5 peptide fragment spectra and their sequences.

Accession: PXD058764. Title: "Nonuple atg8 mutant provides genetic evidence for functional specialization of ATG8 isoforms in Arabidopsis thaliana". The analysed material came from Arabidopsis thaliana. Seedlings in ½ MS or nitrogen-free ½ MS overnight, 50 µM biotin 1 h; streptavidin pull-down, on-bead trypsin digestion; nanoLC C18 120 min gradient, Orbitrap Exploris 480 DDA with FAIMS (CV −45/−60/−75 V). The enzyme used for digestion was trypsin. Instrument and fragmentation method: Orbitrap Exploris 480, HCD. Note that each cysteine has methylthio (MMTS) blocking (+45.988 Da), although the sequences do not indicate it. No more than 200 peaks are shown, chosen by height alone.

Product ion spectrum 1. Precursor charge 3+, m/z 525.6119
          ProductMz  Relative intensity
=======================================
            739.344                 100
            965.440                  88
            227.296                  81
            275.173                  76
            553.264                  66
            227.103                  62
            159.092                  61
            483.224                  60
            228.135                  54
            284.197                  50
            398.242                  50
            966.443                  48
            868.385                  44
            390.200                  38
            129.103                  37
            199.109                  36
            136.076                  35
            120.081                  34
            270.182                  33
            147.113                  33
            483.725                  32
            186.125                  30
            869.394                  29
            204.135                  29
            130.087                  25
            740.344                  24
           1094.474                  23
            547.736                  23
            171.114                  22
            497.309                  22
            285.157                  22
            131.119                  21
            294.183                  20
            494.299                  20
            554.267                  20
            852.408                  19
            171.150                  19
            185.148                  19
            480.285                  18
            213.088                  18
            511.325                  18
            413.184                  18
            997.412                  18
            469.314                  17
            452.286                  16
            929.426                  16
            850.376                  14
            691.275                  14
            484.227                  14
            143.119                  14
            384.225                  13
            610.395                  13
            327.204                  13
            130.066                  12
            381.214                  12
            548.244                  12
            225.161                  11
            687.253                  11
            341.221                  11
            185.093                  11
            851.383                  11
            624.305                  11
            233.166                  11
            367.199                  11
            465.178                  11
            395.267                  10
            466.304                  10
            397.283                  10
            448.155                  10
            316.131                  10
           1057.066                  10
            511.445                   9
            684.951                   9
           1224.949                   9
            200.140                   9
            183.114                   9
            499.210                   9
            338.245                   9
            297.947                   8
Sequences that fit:
  IGIINVPEWYDAGK - 99%
Fragment annotation: 129.10 = y1-H2O | 130.09 = y1-NH3 | 136.08 = immonium Y | 143.12 = a2 | 147.11 = y1 | 159.09 = immonium W | 171.11 = b2 | 186.13 = y2-H2O | 199.11 = int(PE-CO) | 200.14 = int(IN-CO) | 204.14 = y2 | 227.10 = int(PE) | 228.14 = int(IN) | 275.17 = y3 | 284.20 = b3 | 316.13 = int(EW) | 327.20 = int(INV) | 341.22 = int(IIN) | 390.20 = y4 | 397.28 = b4 | 398.24 = int(GIIN) | 413.18 = int(PEW) | 465.18 = int(WYD) | 483.22 = y8^2 | 483.73 = y8^2 M+1 | 484.23 = y8^2 M+2 | 494.30 = b5-NH3 | 511.33 = b5 | 553.26 = y5 | 554.27 = y5 M+1 | 610.40 = b6 | 691.28 = int(PEWYD) | 739.34 = y6 | 740.34 = y6 M+1 | 850.38 = y7-H2O | 851.38 = y7-H2O M+1 | 868.39 = y7 | 869.39 = y7 M+1 | 965.44 = y8 | 966.44 = y8 M+1

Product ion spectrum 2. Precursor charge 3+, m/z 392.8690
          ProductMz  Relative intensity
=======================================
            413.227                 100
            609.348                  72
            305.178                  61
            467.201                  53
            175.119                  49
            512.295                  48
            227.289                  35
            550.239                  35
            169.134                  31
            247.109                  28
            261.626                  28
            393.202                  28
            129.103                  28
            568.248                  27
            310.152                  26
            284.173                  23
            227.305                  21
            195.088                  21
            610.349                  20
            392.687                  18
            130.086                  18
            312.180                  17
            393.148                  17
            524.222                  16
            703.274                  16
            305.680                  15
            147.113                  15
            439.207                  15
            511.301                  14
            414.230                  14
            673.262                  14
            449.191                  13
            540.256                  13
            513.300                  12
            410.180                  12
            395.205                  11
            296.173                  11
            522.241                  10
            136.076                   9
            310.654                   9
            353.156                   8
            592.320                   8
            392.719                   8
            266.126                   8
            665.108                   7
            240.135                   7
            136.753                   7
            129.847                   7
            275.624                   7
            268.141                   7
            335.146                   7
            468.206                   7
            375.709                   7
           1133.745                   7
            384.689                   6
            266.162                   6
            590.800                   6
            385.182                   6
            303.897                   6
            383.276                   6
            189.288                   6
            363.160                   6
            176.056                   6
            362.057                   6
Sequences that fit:
  HGASGGTPVTHR - 99%
Fragment annotation: 175.12 = y1 | 195.09 = b2 | 266.13 = b3 | 275.62 = b7-H2O^2 | 296.17 = y5-H2O^2 | 305.18 = y5^2 | 305.68 = y5^2 M+1 | 312.18 = y2 | 335.15 = b4-H2O | 353.16 = b4 | 410.18 = b5 | 413.23 = y3 | 414.23 = y3 M+1 | 439.21 = a6 | 449.19 = b6-H2O | 467.20 = b6 | 468.21 = b6 M+1 | 512.30 = y4 | 513.30 = y4 M+1 | 540.26 = a7 | 550.24 = b7-H2O | 568.25 = b7 | 592.32 = y5-NH3 | 609.35 = y5 | 610.35 = y5 M+1

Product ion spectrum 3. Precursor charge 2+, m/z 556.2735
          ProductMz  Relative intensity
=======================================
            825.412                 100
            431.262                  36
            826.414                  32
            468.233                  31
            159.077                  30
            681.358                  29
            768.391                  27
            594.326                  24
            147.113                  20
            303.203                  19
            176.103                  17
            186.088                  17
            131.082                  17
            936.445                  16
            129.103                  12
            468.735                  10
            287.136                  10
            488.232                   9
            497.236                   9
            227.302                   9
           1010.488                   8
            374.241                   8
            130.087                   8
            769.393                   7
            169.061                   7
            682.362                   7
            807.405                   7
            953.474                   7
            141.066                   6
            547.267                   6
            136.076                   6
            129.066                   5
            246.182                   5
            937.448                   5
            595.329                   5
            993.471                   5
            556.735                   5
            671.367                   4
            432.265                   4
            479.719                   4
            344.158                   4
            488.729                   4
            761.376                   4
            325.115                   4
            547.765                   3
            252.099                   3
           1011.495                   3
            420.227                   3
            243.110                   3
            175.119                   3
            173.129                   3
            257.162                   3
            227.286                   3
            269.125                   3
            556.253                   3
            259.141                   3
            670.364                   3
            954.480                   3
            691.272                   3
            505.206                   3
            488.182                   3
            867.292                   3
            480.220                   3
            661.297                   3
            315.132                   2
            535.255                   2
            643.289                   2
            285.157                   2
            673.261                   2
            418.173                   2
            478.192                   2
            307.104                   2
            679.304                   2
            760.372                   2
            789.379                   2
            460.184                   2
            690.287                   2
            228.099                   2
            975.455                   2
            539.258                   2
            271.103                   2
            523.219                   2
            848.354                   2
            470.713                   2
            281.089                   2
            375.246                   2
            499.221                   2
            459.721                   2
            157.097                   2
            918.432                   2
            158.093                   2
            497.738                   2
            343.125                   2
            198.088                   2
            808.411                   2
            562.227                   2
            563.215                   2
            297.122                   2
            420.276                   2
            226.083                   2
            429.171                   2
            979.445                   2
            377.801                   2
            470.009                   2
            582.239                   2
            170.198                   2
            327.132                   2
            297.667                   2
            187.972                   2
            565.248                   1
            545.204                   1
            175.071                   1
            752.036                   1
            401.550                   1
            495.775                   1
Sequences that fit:
  TGQGSSYGAGVK - 99%
Fragment annotation: 129.07 = int(GA) | 129.10 = y1-H2O | 130.09 = y1-NH3 | 131.08 = a2 | 136.08 = immonium Y | 141.07 = b2-H2O | 147.11 = y1 | 157.10 = int(GV) | 158.09 = int(GQ-CO) | 159.08 = b2 | 175.07 = int(SS) | 186.09 = int(GQ) | 243.11 = int(GQG) | 246.18 = y2 | 259.14 = a3 | 269.13 = b3-H2O | 285.16 = int(GAGV) | 287.14 = b3 | 297.67 = y6^2 | 303.20 = y3 | 327.13 = b4-NH3 | 344.16 = b4 | 374.24 = y4 | 375.25 = y4 M+1 | 431.26 = y5 | 432.27 = y5 M+1 | 468.23 = y10-H2O^2 | 468.74 = y10-H2O^2 M+1 | 497.24 = y11-NH3^2 | 497.74 = y11-NH3^2 M+1 | 547.27 = p-H2O^2 | 547.77 = p-H2O^2 M+1 | 594.33 = y6 | 595.33 = y6 M+1 | 681.36 = y7 | 682.36 = y7 M+1 | 768.39 = y8 | 769.39 = y8 M+1 | 807.41 = y9-H2O | 808.41 = y9-H2O M+1 | 825.41 = y9 | 826.41 = y9 M+1 | 848.35 = b10-H2O | 936.45 = y10-NH3 | 937.45 = y10-NH3 M+1 | 953.47 = y10 | 954.48 = y10 M+1 | 993.47 = y11-NH3 | 1010.49 = y11 | 1011.50 = y11 M+1

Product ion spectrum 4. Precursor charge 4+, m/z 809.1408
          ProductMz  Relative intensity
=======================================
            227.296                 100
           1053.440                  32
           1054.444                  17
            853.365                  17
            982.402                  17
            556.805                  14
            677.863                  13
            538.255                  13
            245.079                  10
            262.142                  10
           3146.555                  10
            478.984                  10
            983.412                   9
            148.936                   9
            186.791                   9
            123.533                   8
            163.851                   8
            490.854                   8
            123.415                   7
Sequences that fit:
  KKIEDAIDQAIEWLDGNQLAEADEFEDK - 90%
Fragment annotation: 262.14 = y2 | 538.26 = y4 | 556.81 = b10^2 | 677.86 = b12^2 | 853.37 = y7 | 982.40 = y8 | 983.41 = y8 M+1 | 1053.44 = y9 | 1054.44 = y9 M+1

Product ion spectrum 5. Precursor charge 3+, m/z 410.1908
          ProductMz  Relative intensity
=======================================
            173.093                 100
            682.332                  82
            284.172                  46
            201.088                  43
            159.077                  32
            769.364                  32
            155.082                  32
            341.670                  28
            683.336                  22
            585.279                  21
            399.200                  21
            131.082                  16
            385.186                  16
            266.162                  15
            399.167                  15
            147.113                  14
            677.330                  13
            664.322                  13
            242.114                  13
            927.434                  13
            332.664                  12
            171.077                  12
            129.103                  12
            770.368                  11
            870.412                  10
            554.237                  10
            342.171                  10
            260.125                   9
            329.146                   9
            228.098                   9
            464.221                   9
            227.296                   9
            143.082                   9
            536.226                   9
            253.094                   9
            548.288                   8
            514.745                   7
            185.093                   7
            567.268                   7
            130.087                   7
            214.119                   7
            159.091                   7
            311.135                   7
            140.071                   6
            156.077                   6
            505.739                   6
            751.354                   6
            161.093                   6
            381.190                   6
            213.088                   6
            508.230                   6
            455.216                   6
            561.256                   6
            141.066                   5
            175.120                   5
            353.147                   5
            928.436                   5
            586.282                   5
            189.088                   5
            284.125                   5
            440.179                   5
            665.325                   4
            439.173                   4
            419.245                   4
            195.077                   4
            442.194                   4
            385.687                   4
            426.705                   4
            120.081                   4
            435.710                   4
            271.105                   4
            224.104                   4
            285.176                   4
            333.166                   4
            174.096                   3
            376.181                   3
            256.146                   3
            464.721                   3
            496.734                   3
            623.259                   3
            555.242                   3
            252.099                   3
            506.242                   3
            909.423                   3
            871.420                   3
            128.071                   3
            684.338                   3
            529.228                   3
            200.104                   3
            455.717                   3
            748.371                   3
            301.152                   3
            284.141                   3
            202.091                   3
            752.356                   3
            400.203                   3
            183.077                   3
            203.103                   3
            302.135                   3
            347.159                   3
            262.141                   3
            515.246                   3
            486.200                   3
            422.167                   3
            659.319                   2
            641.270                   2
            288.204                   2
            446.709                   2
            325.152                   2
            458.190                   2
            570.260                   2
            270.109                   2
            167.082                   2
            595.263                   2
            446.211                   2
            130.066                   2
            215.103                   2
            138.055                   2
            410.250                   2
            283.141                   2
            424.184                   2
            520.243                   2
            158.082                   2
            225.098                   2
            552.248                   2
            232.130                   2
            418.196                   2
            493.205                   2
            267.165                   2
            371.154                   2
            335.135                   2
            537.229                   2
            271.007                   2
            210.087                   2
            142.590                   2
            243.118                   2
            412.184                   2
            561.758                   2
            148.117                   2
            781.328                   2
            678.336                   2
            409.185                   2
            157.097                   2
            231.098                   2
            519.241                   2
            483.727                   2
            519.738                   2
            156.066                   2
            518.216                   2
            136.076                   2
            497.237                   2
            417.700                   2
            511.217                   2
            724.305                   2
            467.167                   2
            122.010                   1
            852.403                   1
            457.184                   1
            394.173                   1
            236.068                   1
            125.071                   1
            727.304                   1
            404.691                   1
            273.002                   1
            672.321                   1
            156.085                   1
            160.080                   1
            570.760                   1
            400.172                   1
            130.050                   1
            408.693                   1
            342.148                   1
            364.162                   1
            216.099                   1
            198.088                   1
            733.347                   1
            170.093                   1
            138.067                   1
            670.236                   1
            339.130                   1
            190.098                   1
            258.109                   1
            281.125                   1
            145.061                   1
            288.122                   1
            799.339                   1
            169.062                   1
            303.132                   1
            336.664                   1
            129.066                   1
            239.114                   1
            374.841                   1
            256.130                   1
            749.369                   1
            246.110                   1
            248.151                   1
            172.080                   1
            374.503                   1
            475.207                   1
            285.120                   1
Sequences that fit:
  AETGTSPWDHK - 99%
Fragment annotation: 129.10 = y1-H2O | 130.09 = y1-NH3 | 131.08 = int(TG-CO) | 141.07 = int(TG-H2O) | 142.59 = y2^2 | 147.11 = y1 | 148.12 = y1 M+1 | 157.10 = int(SP-CO) | 159.08 = int(TG) | 159.09 = immonium W | 160.08 = int(TG) M+1 | 161.09 = int(TS-CO) | 167.08 = int(SP-H2O) | 171.08 = int(TS-H2O) | 172.08 = int(TS-H2O) M+1 | 173.09 = a2 | 174.10 = a2 M+1 | 183.08 = b2-H2O | 185.09 = int(SP) | 189.09 = int(TS) | 200.10 = y3^2 | 201.09 = b2 | 202.09 = b2 M+1 | 203.10 = int(ET-CO) | 213.09 = int(ET-H2O) | 225.10 = int(DH-CO) | 228.10 = int(GTS-H2O) | 231.10 = int(ET) | 242.11 = int(TGT-H2O) | 243.12 = int(TGT-H2O) M+1 | 246.11 = int(GTS) | 253.09 = int(DH) | 260.13 = int(TGT) | 266.16 = y2-H2O | 267.17 = y2-H2O M+1 | 270.11 = int(ETG-H2O) | 284.13 = b3-H2O | 284.14 = y4-H2O^2 | 284.17 = y2 | 285.18 = y2 M+1 | 288.12 = int(ETG) | 302.14 = b3 | 332.66 = y5-H2O^2 | 333.17 = y5-H2O^2 M+1 | 341.67 = y5^2 | 342.17 = y5^2 M+1 | 347.16 = int(TGTS) | 376.18 = y6-H2O^2 | 381.19 = y3-H2O | 385.19 = y6^2 | 385.69 = y6^2 M+1 | 399.17 = int(PWD) | 399.20 = y3 | 400.17 = int(PWD) M+1 | 400.20 = y3 M+1 | 426.71 = y7-H2O^2 | 435.71 = y7^2 | 439.17 = int(WDH) | 442.19 = b5-H2O | 455.22 = y8-H2O^2 | 455.72 = y8-H2O^2 M+1 | 464.22 = y8^2 | 464.72 = y8^2 M+1 | 486.20 = int(SPWD) | 505.74 = y9-H2O^2 | 506.24 = y9-H2O^2 M+1 | 514.75 = y9^2 | 515.25 = y9^2 M+1 | 529.23 = b6-H2O | 536.23 = int(PWDH) | 537.23 = int(PWDH) M+1 | 567.27 = y4-H2O | 570.26 = y10-H2O^2 | 570.76 = y10-H2O^2 M+1 | 585.28 = y4 | 586.28 = y4 M+1 | 664.32 = y5-H2O | 665.33 = y5-H2O M+1 | 682.33 = y5 | 683.34 = y5 M+1 | 684.34 = y5 M+2 | 751.35 = y6-H2O | 752.36 = y6-H2O M+1 | 769.36 = y6 | 770.37 = y6 M+1 | 852.40 = y7-H2O | 870.41 = y7 | 871.42 = y7 M+1 | 909.42 = y8-H2O | 927.43 = y8 | 928.44 = y8 M+1